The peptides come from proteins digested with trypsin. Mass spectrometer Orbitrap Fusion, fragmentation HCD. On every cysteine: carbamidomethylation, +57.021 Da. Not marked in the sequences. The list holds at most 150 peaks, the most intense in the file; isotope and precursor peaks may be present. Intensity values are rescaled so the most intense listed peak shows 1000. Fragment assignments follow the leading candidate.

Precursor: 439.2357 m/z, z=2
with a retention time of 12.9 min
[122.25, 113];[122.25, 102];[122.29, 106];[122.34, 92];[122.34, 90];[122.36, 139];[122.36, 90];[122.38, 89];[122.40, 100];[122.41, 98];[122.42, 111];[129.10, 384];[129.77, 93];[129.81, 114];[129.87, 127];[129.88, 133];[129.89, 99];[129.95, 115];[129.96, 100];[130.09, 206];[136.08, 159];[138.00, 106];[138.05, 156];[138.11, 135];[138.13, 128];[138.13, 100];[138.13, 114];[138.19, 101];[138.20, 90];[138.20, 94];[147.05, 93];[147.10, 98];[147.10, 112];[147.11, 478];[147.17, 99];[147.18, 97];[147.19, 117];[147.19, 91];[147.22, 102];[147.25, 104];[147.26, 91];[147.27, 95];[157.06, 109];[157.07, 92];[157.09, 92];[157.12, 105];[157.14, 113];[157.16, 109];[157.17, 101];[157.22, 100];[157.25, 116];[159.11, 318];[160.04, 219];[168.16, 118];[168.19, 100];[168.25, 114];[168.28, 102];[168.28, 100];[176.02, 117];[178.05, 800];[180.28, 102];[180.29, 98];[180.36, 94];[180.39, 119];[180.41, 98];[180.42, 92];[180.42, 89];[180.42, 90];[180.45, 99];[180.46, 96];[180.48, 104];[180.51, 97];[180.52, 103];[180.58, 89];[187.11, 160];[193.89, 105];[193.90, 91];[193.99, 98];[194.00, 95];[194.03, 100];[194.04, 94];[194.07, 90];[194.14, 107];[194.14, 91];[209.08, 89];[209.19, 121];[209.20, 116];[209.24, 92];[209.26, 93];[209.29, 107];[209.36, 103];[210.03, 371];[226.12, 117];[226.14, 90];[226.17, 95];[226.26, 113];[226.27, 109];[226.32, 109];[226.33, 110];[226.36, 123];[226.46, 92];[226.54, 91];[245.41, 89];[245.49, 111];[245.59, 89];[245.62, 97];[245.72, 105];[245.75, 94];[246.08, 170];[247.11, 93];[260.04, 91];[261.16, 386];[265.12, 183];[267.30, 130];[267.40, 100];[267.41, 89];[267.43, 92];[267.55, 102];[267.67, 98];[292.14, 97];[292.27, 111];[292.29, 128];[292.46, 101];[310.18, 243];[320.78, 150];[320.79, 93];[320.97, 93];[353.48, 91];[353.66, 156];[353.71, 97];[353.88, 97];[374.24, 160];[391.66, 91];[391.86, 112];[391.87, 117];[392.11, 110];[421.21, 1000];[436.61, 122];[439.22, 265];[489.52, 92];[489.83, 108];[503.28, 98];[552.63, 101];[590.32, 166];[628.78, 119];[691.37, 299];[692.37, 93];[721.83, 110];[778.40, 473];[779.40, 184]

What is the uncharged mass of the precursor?
876.457 Da. Working: subtract the proton mass 1.00728 from the m/z, then multiply by 2.

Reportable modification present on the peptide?
No reportable modification.

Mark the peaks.
147.11 y1 +K; 261.16 y2 +N; 374.24 y3 +L; 503.28 y4 +E; 590.32 y5 +S; 691.37 y6 +T; 778.40 y7 +S; 187.11 b2 +VS; 129.10 y1-18; 130.09 y1-17; 159.11 a2; 692.37 y6 iso1; 779.40 y7 iso1

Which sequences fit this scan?
1) VSTSELNK	very high